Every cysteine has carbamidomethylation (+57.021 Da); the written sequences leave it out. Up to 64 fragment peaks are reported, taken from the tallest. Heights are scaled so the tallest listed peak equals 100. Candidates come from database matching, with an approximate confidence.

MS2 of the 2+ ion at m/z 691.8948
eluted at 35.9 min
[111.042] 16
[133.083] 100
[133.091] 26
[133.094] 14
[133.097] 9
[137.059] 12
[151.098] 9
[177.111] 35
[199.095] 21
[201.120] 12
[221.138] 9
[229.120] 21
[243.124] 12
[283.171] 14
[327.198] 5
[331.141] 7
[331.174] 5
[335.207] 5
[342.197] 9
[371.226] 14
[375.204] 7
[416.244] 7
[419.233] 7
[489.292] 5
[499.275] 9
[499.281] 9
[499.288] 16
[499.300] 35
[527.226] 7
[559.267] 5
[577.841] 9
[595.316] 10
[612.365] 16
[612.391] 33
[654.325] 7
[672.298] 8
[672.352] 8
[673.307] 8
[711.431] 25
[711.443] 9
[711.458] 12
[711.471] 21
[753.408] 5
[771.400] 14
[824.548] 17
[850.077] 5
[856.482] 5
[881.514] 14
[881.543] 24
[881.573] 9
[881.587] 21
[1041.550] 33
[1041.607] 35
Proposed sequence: DLLCGLVIPNIR
Certainty: 99%
Alternatives: nothing close
Calculated monoisotopic mass: 1381.7752 Da; Precursor error: -0.1 ppm; Cleavages seen: 7 of 11; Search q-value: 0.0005; Precursor neutral mass: 1381.775 Da
Ion assignments: 499.300 -> y4+, 1041.607 -> y9+, 612.391 -> y5+, 881.543 -> y8+, 229.120 -> b2+, 824.548 -> y7+, 771.400 -> b7+, 201.120 -> a2+, 711.458 -> y6+, 342.197 -> b3+, 577.841 -> y10++, 672.352 -> b6+, 331.141 -> int. LCG, 654.325 -> b6-H2O+, 559.267 -> b5+, 753.408 -> b7-H2O+

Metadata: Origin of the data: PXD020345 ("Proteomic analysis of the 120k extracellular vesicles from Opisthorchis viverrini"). Species: Opisthorchis viverrini. Recorded for this sample: material: 120k extracellular vesicles from adult worm excretory/secretory products; medium: RPMI 1640 with 1% glucose; extract: intravesicular cargo proteins (sonication release); fraction: gel slice 3. Cleaved with trypsin. Spectrometer: TripleTOF 6600.